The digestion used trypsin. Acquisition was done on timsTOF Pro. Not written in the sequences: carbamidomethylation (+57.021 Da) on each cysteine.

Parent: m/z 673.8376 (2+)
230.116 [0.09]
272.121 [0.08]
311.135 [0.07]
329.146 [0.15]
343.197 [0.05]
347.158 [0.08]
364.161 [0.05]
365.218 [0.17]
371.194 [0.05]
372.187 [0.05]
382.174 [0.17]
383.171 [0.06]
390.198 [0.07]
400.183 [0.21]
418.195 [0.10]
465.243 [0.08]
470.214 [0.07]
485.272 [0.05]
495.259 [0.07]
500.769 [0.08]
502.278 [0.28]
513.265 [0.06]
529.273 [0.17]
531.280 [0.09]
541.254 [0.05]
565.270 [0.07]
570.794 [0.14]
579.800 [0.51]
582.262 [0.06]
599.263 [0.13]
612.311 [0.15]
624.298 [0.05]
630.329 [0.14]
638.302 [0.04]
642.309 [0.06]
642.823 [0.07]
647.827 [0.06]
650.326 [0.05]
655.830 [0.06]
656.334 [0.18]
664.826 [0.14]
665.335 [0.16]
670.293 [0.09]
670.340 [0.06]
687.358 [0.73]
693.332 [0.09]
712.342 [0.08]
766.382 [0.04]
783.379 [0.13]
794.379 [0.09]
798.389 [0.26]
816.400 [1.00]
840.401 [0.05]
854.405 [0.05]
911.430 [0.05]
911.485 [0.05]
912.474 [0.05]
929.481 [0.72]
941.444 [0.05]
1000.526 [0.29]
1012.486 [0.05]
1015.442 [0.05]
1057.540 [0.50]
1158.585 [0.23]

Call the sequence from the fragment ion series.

Precursor at m/z 673.8376 and 2+, hence neutral mass 1345.661 Da.

Here is the y series, read from the C-terminus and starting from water plus a proton (19.018):
y? 365.218: +346.200 = a gap (residues unknown)
y? 502.278: +137.060 = H
y? 630.329: +128.051 = Q
y? 687.358: +57.029 = G
y? 816.400: +129.042 = E
y? 929.481: +113.081 = L/I
y? 1000.526: +71.045 = A
y? 1057.540: +57.014 = G
y? 1158.585: +101.045 = T
Gap between the last y ion and the whole peptide (MH+): 188.08 = tentatively S + T, order unknown

Start at 1.007 (a proton) and follow the b series from the N-terminus:
b? 347.158: +346.151 = a gap (residues unknown)
b? 418.195: +71.037 = A
b? 531.280: +113.085 = L/I

Putting the steps together: [188.08]TGALEGQH[346.200]. This is not a full sequence. Mass does not tell L from I, so L stands for either.

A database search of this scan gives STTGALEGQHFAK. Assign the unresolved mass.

- ST: calculated 188.080, observed 188.08
- FAK: calculated 346.200, observed 346.200
Calculated mass 1345.663 Da; observed 1345.661 Da.

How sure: 99%
Explained peaks:
| m/z | ion |
|---|---|
| 230.116 | TGA internal |
| 272.121 | b3-H2O |
| 329.146 | b4-H2O |
| 343.197 | TGAL internal |
| 347.158 | b4 |
| 365.218 | y3 |
| 371.194 | GALE internal |
| 390.198 | a5 |
| 400.183 | b5-H2O |
| 418.195 | b5 |
| 465.243 | y8++ |
| 470.214 | GQHF internal |
| 500.769 | y9++ |
| 502.278 | y4 |
| 513.265 | b6-H2O |
| 529.273 | y10++ |
| 531.280 | b6 |
| 565.270 | b11++ |
| 570.794 | y11-H2O++ |
| 579.800 | y11++ |
| 630.329 | y5 |
| 642.309 | b7-H2O |
| 664.826 | precursor-H2O++ |
| 665.335 | precursor-NH3++ |
| 670.340 | y6-NH3 |
| 687.358 | y6 |
| 798.389 | y7-H2O |
| 816.400 | y7 |
| 911.485 | y8-H2O |
| 912.474 | y8-NH3 |
| 929.481 | y8 |
| 1000.526 | y9 |
| 1057.540 | y10 |
| 1158.585 | y11 |